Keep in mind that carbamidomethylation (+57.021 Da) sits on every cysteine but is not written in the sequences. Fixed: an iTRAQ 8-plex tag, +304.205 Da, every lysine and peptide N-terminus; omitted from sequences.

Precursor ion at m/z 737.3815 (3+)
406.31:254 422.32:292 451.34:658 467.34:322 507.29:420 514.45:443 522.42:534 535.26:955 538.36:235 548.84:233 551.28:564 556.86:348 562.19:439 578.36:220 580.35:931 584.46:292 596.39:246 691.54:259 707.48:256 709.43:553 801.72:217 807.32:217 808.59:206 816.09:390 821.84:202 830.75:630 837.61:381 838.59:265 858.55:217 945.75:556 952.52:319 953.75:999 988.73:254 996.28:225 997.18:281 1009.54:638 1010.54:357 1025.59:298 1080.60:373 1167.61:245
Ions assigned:
y1+ +K	451.34
y2+ +E	580.35
y3+ +E	709.43
y4+ +Q	837.61
y5+ +D	952.52
y6+ +G	1009.54
y7+ +A	1080.60
y8+ +S	1167.61
y8++	584.46
b1+ +T	406.31
b2+ +E	535.26
b5+ +PP(ox)L	858.55
b7++ +NA	522.42
b13++	816.09
b7-H2O+	1025.59
b8-H2O++	556.86
a2+	507.29
y6+ iso1	1010.54
Leading candidate: TEPP(ox)LNASAGDQEEK
Confidence: very low, 35%
Could also be: TEP(ox)PLNASAGDQEEK (very low, 35%)
Positional isomers that this scan does not fully resolve.
Neutral mass: 2209.123 Da

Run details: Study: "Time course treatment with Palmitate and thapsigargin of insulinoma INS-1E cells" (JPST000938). Taxon: Rattus rattus. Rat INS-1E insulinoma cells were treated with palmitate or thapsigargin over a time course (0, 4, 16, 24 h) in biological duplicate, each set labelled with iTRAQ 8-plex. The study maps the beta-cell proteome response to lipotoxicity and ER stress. Experimental condition: material: INS-1E insulinoma cells; strain: INS-1E. Digestion: trypsin. Instrument and fragmentation method: LTQ Orbitrap Velos, CID. The fragment scans are low resolution (about ±0.5 m/z).